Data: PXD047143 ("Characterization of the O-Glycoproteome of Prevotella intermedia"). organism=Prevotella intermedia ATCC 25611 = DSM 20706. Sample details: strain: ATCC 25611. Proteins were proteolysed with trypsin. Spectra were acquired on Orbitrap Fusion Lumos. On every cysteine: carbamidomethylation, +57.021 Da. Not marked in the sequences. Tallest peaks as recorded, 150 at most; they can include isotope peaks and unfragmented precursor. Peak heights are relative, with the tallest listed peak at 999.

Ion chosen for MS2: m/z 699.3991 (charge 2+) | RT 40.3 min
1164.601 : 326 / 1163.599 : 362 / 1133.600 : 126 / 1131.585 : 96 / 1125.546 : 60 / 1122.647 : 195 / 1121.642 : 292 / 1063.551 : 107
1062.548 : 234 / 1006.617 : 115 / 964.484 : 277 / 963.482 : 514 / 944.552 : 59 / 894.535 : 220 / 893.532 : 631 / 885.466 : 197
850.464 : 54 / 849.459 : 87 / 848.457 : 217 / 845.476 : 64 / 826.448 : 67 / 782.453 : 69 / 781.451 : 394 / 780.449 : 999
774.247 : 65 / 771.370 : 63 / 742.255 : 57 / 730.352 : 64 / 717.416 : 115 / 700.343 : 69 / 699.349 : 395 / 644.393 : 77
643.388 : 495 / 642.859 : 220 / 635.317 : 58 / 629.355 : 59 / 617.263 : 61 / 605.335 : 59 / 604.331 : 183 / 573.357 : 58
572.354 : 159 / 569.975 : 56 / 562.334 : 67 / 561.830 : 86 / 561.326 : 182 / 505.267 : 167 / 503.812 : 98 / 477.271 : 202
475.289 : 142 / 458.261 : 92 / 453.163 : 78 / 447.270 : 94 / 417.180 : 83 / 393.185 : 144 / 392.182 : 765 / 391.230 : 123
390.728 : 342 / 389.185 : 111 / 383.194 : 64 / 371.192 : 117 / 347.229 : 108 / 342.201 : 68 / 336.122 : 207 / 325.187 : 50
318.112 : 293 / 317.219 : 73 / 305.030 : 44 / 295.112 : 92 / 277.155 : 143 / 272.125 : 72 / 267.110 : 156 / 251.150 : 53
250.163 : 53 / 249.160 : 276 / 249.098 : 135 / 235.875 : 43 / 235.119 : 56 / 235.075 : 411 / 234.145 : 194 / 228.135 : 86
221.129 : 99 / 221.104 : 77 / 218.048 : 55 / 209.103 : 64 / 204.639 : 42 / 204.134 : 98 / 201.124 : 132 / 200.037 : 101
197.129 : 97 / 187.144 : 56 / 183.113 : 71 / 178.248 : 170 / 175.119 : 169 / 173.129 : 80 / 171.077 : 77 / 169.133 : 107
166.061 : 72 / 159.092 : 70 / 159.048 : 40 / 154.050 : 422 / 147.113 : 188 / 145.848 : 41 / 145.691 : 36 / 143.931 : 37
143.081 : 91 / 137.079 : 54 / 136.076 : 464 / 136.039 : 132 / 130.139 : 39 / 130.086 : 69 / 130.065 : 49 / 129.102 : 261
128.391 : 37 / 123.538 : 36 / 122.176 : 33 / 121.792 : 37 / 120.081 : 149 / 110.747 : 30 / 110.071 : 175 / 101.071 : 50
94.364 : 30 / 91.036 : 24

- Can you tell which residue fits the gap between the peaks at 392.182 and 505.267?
  For a gap of 113.085, the match is leucine or isoleucine (L/I), with residue mass 113.084.

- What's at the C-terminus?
  Arginine, symbol R.

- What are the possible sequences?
  IYDILHANGIIR, firm, 99%

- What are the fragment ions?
  175.12 y1+ | 572.35 y5+ | 643.39 y6+ | 780.45 y7+ | 390.73 y7++ | 893.53 y8+ | 447.27 y8++ | 1006.62 y9+ | 503.81 y9++ | 1121.64 y10+ | 561.33 y10++ | 642.86 y11++ | 277.16 b2+ | 392.18 b3+ | 505.27 b4+ | 826.45 b7+ | 249.16 a2+ | 477.27 a4+ | 342.20 internal-DIL | 110.07 Imm-H | 136.08 Imm-Y | 137.08 Imm-Y M+1 | 250.16 a2+ M+1 | 391.23 y7++ M+1 | 393.19 b3+ M+1 | 561.83 y10++ M+1 | 562.33 y10++ M+2 | 573.36 y5+ M+1 | 644.39 y6+ M+1 | 781.45 y7+ M+1 | 782.45 y7+ M+2 | 894.54 y8+ M+1 | 1122.65 y10+ M+1